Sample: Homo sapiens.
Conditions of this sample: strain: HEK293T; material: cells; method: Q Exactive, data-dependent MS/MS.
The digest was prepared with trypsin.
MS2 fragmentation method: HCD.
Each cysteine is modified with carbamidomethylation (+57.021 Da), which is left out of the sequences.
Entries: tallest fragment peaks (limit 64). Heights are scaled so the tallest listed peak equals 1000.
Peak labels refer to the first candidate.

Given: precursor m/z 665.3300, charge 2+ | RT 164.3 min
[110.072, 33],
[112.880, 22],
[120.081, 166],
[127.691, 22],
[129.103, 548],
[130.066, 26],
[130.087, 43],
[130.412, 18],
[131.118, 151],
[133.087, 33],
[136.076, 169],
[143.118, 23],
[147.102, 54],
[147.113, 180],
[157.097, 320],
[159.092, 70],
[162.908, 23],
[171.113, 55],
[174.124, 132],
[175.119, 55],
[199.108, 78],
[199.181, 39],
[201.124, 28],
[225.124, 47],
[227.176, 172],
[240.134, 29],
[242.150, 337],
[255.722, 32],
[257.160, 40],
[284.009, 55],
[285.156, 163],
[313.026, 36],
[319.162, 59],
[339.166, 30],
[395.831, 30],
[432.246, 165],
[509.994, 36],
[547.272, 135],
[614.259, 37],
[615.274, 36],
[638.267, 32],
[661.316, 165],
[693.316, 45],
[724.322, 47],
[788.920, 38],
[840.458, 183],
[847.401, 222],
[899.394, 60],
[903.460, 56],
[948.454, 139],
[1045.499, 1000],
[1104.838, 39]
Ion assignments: 129.103 a_1, 130.087 y_1-NH3, 143.118 internal LG-CO, 147.113 y_1, 157.097 b_1, 159.092 immonium W, 171.113 internal LG, 199.108 internal PT, 257.160 a_2, 285.156 b_2, 319.162 y_3, 432.246 y_4, 547.272 y_5, 614.259 internal PTWND, 661.316 y_6, 847.401 y_7, 1045.499 y_9
Proposed peptide: [Carbamyl]-LQPTWNDLGDK
Posterior probability: 0.99
PTMs: carbamylation on the N-terminus; Elemental formula: C58H88N16O20; Error: +7.0 ppm; Intensity explained: 57%; Protein match: Thioredoxin domain-containing protein 5 (TXNDC5, Q8NBS9); Protein positions: 95-105; Species: Homo sapiens; Order not fixed by the main ion series: P3-T4, G9-D10